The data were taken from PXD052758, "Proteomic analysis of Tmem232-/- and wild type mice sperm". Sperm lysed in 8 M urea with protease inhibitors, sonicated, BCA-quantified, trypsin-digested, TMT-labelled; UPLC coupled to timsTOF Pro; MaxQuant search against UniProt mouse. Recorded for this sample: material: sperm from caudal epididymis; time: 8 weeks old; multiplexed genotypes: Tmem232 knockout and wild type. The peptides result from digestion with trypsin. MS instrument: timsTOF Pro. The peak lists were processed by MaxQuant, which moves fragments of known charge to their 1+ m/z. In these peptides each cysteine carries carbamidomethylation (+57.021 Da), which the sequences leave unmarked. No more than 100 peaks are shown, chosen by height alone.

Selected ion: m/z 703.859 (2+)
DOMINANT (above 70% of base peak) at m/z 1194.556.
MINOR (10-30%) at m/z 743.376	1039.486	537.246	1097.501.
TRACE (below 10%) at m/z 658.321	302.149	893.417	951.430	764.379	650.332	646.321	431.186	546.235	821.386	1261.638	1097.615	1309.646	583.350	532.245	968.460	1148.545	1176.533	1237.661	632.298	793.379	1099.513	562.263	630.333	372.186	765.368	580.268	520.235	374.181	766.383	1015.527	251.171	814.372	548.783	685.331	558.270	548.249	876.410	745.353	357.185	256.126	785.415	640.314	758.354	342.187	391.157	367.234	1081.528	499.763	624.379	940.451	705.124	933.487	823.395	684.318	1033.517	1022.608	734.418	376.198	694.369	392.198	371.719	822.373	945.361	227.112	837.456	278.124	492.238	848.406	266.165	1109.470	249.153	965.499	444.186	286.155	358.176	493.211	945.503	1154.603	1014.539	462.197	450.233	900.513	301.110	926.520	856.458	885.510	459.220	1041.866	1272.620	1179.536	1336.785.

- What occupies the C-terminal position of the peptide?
  Histidine [H].

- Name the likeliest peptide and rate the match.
  VLPGFENIYFAH (0.99)

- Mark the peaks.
  227.112	y2
374.181	y3
537.246	y4
650.332	y5
764.379	y6
893.417	y7
1097.501	y9
1194.556	y10
367.234	b4
1033.517	b9
1176.533	y10-H2O
1015.527	b9-H2O
302.149	int PGF
658.321	int PGFENI